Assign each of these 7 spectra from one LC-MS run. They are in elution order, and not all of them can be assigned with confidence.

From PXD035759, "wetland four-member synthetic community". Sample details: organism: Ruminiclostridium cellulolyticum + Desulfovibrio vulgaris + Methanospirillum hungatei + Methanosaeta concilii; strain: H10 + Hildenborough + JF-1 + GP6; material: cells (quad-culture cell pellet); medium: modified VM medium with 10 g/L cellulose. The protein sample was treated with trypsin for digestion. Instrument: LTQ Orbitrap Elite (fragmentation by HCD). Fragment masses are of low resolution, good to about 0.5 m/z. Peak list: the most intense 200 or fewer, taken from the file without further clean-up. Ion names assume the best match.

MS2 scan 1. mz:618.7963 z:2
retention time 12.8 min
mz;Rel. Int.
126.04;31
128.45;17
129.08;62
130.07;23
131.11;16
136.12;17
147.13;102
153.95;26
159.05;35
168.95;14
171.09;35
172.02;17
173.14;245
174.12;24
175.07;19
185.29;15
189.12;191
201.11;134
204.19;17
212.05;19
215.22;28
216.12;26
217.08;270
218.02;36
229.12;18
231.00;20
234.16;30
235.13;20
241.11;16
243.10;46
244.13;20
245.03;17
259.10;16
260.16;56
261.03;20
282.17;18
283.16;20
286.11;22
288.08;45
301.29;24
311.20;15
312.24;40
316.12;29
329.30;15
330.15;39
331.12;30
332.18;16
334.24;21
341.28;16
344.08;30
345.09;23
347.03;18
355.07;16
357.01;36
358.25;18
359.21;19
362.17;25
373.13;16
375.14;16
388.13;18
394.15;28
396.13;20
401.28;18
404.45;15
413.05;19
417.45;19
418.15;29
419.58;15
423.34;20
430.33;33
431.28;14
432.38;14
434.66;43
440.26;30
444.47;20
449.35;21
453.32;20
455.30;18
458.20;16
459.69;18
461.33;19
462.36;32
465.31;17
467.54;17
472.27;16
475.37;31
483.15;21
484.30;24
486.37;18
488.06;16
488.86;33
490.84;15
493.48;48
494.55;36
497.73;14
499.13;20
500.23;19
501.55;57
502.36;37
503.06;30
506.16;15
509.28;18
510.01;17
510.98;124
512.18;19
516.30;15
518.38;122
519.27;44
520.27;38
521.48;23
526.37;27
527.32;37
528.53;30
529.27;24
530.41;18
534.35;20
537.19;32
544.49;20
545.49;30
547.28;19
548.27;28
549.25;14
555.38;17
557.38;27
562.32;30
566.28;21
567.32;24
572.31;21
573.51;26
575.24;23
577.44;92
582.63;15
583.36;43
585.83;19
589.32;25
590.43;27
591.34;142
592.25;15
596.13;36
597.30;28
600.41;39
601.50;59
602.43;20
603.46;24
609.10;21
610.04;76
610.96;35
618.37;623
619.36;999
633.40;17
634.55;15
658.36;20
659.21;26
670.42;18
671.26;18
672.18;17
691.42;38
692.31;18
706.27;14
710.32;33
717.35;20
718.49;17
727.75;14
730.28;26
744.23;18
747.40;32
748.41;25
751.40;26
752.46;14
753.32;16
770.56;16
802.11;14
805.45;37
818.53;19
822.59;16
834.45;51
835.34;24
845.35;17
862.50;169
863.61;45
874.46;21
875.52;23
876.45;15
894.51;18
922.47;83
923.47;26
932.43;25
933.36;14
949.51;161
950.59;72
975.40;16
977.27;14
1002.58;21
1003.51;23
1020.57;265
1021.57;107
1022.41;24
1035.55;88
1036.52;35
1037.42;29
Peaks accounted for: nothing assigned
Best hit: not identified

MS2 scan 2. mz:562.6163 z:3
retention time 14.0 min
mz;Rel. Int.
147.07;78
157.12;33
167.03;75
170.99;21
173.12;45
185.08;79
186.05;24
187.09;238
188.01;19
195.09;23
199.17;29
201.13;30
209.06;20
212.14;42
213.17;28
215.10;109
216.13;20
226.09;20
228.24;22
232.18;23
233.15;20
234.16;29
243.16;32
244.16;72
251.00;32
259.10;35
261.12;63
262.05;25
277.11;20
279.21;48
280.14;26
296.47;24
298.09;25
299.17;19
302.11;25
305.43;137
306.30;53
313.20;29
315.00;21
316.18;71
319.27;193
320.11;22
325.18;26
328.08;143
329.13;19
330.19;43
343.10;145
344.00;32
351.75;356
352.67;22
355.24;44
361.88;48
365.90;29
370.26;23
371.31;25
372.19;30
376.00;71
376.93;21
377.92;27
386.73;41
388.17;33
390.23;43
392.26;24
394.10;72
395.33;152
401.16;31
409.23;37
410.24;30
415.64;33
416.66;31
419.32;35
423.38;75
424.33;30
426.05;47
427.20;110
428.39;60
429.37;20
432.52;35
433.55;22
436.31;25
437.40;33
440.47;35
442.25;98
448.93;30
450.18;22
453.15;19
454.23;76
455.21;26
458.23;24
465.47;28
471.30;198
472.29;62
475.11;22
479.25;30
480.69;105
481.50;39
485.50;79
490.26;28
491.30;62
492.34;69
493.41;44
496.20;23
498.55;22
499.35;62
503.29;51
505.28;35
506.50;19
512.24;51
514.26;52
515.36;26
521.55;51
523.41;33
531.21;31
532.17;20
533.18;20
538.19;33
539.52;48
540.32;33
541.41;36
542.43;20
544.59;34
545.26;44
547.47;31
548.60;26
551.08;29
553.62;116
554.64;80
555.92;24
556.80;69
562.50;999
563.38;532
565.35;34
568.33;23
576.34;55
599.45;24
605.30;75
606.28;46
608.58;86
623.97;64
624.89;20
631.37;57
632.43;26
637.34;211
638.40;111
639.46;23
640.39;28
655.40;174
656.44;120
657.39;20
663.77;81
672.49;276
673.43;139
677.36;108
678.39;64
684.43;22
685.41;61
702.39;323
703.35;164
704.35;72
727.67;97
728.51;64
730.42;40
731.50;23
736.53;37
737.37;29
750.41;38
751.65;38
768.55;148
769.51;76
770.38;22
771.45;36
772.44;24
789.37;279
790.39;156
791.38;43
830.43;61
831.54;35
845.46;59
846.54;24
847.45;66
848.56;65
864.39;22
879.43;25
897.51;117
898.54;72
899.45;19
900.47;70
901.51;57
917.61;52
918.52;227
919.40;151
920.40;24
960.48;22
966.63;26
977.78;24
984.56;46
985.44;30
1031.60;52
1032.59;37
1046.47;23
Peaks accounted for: y1 +K at 147.07; y2 +N at 261.12; y3 +E at 390.23; y4 +T at 491.30; y5 +N at 605.30; y6 +P at 702.39; y6++ at 351.75; y7 +S at 789.37; y7++ at 395.33; y8 +E at 918.52; y9 +I at 1031.60; y11++ +PS at 608.58; y12++ +Q at 672.49; b2 +KD at 244.16; b3 +V at 343.10; b4 +Q at 471.30; b5 +P at 568.33; b6 +S at 655.40; b7 +I at 768.55; b8 +E at 897.51; b9 +S at 984.56; b10++ +P at 541.41; y2-H2O at 243.16; y3-H2O at 372.19; b3-H2O at 325.18; b4-NH3 at 454.23; b6-H2O at 637.34; b4-NH3 isotope at 455.21; b4 isotope at 472.29; y6 isotope at 703.35; b7 isotope at 769.51; y7 isotope at 790.39; b8 isotope at 898.54; y8 isotope at 919.40; b9 isotope at 985.44; y9 isotope at 1032.59
Best hit: KDVQPSIESPNTENK - 0.99
PTMs: none; Chemical formula: C70H116N20O28; Matched intensity: 32%; Cleavages seen: 13 of 14; Residues whose order the peaks leave open: K1-D2

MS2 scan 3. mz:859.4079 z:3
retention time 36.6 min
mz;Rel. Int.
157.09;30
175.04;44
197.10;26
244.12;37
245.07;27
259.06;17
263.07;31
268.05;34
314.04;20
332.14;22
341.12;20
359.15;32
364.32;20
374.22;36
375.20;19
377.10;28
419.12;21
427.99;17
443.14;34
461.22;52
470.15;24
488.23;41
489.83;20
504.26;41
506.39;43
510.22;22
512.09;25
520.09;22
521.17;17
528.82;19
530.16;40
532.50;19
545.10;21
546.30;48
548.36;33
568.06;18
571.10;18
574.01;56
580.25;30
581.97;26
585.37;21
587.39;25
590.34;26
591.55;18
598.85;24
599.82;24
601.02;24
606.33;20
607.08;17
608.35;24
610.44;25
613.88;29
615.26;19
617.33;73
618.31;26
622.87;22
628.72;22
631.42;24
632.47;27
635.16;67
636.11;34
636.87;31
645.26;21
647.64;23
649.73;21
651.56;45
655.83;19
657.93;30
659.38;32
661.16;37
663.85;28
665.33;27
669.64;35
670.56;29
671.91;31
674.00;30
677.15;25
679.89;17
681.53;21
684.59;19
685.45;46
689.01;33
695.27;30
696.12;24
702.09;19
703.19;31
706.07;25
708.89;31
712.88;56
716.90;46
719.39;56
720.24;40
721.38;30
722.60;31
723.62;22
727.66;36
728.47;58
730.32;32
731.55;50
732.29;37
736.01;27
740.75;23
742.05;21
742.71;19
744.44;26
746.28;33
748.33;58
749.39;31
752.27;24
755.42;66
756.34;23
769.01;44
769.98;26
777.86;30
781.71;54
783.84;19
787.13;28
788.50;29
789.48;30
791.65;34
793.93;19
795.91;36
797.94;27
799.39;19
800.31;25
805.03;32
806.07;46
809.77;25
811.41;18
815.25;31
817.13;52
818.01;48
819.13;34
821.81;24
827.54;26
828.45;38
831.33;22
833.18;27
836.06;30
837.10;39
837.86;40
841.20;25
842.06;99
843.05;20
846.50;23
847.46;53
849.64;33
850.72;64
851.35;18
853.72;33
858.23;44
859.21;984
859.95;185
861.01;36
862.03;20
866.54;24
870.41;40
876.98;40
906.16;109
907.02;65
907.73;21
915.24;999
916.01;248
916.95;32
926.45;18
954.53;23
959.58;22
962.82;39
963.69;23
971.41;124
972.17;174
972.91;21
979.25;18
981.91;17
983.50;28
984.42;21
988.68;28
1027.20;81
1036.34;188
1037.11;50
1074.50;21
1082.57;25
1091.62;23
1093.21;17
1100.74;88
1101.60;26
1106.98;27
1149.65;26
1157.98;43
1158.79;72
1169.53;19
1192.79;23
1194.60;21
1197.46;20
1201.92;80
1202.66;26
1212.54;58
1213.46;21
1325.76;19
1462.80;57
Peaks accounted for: y4 at 504.26; y6 +HN at 755.42; y7 +D at 870.41; y8 +I at 983.50; y10 +ND at 1212.54; y12 +HI at 1462.80; y16++ at 915.24; y18++ +EI at 1036.34; y19++ +E at 1100.74; y21++ +SD at 1201.92; b2 +SS at 175.04; b4 +SD at 377.10; b6 +EE at 635.16; b7 +I at 748.33; y16-H2O++ at 906.16; y18-H2O++ at 1027.20; b6 isotope at 636.11; b7 isotope at 749.39; y6 isotope at 756.34; y8 isotope at 984.42; y10 isotope at 1213.46
Best hit: SSSDEEIPVAVHINDIDHNEVEK - 0.99
PTMs: none; Chemical formula: C108H170N30O43; Matched intensity: 24%; Cleavages seen: 11 of 22; Residues whose order the peaks leave open: S3-D4, P8-V11, H12-I13, N14-D15, H18-N19, E20-K23

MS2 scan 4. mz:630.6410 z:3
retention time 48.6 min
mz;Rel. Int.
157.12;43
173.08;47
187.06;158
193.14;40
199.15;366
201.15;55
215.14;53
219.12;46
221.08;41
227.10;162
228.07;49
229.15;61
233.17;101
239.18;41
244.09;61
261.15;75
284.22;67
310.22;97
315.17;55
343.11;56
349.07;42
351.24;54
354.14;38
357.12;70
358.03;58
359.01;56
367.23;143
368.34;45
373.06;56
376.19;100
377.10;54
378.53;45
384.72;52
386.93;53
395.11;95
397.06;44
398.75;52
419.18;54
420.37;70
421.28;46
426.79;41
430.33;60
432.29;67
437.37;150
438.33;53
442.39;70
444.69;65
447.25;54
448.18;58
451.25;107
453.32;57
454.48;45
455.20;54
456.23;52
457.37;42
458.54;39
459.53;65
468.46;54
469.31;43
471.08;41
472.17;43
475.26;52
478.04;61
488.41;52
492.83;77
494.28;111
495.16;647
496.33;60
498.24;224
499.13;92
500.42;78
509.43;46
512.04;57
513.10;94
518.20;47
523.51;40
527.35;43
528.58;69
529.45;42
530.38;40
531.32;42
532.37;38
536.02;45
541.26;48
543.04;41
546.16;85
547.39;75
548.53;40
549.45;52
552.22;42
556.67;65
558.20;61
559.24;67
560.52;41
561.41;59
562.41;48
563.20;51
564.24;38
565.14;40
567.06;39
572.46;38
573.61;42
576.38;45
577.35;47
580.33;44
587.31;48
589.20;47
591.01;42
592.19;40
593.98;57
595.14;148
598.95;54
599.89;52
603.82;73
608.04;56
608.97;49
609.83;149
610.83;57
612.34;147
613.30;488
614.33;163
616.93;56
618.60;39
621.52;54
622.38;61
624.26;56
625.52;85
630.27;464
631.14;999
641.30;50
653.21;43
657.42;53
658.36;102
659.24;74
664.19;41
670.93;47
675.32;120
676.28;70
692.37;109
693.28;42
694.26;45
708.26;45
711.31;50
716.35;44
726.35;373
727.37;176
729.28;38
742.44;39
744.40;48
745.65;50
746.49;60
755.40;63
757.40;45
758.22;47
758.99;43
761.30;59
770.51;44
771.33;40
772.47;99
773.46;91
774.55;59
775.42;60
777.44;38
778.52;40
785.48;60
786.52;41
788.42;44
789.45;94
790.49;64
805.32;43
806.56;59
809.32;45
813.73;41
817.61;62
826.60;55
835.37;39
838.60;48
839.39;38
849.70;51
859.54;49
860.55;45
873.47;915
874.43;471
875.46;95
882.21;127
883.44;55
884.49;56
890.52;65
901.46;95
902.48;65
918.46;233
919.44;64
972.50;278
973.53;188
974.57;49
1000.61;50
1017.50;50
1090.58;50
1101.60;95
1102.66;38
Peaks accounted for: y2 +YK at 310.22; y3 +G at 367.23; y4 +M at 498.24; y5 +D at 613.30; y6 +I at 726.35; y7 +F at 873.47; y7++ at 437.37; y8 +V at 972.50; y9 +E at 1101.60; b2 +II at 227.10; b3 +G at 284.22; b4 +Y at 447.25; b5 +N at 561.41; b6 +N at 675.32; b7 +N at 789.45; b8 +E at 918.46; b9 +V at 1017.50; b6-NH3 at 658.36; b7-NH3 at 772.47; b8-NH3 at 901.46; b9-H2O++ at 500.42; a2 at 199.15; y3 isotope at 368.34; y4 isotope at 499.13; y5 isotope at 614.33; b6 isotope at 676.28; y6 isotope at 727.37; y7 isotope at 874.43; b8-NH3 isotope at 902.48; b8 isotope at 919.44; y8 isotope at 973.53; y9 isotope at 1102.66
Best hit: IIGYNNNEVFIDMGYK - 0.99
PTMs: none; Chemical formula: C86H128N20O26S; Matched intensity: 33%; Cleavages seen: 13 of 15; Residues whose order the peaks leave open: Y15-K16

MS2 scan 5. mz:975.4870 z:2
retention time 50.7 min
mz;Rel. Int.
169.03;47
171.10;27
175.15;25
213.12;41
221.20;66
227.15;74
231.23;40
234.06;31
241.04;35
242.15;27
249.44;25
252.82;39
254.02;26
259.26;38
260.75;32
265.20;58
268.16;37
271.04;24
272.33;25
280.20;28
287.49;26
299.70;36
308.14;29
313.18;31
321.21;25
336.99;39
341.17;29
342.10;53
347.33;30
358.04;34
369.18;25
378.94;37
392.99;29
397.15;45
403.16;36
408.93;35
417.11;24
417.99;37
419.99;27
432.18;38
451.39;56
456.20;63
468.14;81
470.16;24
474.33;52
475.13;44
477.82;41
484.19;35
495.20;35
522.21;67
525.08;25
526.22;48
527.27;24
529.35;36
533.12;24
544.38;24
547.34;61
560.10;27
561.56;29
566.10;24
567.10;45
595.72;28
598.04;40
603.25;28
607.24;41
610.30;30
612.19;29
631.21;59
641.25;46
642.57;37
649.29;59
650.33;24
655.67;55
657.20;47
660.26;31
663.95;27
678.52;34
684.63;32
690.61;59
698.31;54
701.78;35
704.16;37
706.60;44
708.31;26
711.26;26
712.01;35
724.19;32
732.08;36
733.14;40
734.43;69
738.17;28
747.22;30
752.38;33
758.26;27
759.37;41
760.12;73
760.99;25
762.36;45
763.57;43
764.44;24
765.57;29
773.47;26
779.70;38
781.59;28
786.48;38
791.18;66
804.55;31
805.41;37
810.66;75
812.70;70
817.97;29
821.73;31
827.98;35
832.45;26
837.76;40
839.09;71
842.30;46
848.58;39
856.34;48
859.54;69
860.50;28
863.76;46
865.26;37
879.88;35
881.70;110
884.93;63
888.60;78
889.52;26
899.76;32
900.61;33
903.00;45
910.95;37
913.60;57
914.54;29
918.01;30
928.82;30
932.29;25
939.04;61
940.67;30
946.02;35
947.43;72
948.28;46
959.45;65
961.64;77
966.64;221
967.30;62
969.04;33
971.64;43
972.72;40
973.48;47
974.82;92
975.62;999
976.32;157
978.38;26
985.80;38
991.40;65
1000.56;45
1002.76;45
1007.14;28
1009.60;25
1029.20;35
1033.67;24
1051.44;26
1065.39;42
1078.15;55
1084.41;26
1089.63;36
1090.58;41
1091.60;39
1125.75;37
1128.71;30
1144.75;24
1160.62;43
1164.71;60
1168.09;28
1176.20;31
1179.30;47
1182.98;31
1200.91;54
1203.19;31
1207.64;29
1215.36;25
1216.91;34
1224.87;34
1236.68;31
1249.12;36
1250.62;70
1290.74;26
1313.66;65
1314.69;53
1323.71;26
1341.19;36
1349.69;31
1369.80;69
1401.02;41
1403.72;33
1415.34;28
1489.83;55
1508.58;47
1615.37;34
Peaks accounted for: nothing assigned
Best hit: unidentified

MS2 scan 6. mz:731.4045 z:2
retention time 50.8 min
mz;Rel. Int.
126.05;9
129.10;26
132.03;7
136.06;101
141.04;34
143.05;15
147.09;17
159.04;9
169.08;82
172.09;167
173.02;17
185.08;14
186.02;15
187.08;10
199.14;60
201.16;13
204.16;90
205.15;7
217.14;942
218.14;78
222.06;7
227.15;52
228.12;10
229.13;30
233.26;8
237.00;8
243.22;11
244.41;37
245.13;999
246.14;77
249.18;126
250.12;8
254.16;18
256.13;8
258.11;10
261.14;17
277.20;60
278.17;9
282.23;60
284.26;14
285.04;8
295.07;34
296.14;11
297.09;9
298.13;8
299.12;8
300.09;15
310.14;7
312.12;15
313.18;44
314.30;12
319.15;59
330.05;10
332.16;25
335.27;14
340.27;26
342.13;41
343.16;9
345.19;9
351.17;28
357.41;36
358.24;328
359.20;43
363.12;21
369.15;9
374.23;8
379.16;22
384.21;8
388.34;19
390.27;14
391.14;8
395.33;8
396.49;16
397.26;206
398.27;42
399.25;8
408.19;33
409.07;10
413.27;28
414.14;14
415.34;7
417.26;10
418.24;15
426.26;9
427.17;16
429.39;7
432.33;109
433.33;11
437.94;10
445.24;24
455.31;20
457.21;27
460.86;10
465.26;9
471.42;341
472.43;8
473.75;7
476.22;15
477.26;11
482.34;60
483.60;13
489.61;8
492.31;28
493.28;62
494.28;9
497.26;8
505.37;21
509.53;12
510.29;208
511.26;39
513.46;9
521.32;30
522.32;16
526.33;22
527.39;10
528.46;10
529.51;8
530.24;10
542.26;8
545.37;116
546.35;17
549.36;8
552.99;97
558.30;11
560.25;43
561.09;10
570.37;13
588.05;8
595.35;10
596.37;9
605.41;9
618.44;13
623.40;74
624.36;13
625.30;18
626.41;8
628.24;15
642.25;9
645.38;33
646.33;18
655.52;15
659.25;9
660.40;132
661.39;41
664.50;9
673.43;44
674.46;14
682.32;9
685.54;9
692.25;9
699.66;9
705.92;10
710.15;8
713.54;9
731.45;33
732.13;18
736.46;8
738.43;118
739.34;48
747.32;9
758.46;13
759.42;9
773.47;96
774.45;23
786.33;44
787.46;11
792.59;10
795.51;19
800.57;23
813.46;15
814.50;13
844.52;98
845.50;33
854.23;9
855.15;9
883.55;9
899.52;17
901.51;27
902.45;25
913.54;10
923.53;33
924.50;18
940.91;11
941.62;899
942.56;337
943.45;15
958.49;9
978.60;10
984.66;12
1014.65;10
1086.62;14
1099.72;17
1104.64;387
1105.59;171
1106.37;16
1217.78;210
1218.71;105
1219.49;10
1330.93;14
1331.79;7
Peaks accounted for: y2 +GK at 204.16; y3 +D at 319.15; y4 +I at 432.33; y5 +I at 545.37; y6 +D at 660.40; y7 +I at 773.47; y8 +A at 844.52; y9 +P at 941.62; y9++ at 471.42; y10 +Y at 1104.64; y10++ at 552.99; y11 +I at 1217.78; b2 +MI at 245.13; b3 +I at 358.24; b4 +Y at 521.32; y1-H2O at 129.10; y9-H2O at 923.53; b2-H2O at 227.15; b3-H2O at 340.27; a2 at 217.14; a4 at 493.28; Y immonium at 136.06; b3 isotope at 359.20; y4 isotope at 433.33; y5 isotope at 546.35; y8 isotope at 845.50; y9-H2O isotope at 924.50; y9 isotope at 942.56; y10 isotope at 1105.59; y11 isotope at 1218.71
Best hit: MIIYPAIDIIDGK - 0.99
PTMs: none; Chemical formula: C68H112N14O19S; Matched intensity: 61%; Cleavages seen: 10 of 12; Residues whose order the peaks leave open: M1-I2, G12-K13

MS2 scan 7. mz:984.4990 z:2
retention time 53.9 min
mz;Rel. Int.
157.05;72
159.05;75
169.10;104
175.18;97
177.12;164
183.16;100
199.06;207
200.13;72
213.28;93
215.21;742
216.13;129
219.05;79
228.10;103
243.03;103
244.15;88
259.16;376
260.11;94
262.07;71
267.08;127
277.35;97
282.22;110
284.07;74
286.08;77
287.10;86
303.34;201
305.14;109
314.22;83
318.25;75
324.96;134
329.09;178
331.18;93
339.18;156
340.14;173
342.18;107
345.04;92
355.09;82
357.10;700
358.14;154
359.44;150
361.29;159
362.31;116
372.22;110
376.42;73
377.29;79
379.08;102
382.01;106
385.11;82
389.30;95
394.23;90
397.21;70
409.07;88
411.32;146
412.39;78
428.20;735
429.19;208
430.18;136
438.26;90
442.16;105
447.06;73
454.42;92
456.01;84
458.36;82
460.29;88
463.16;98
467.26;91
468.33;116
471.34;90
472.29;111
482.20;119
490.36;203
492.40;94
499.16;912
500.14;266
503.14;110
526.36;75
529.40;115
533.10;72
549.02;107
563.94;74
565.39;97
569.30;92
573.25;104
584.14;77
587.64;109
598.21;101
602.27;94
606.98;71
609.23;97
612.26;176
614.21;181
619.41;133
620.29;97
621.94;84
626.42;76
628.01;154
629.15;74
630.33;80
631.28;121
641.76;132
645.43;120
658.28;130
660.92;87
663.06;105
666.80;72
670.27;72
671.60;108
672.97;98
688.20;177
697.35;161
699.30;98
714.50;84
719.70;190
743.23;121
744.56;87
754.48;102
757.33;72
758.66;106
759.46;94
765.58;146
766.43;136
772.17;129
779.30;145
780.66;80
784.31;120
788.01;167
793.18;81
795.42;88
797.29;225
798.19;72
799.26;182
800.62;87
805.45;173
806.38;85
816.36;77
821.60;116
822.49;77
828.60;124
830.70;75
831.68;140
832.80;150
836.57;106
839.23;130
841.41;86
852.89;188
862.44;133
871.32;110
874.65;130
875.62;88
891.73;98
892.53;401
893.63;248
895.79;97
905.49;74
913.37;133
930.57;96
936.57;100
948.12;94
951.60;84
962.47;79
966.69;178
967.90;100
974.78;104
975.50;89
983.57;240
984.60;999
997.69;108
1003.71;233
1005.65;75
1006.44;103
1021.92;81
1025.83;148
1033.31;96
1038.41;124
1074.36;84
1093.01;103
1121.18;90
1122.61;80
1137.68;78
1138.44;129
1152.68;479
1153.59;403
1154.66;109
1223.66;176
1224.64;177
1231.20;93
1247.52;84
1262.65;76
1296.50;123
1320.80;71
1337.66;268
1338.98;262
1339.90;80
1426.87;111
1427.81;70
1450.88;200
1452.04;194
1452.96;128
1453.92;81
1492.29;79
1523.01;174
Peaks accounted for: nothing assigned
Best hit: unidentified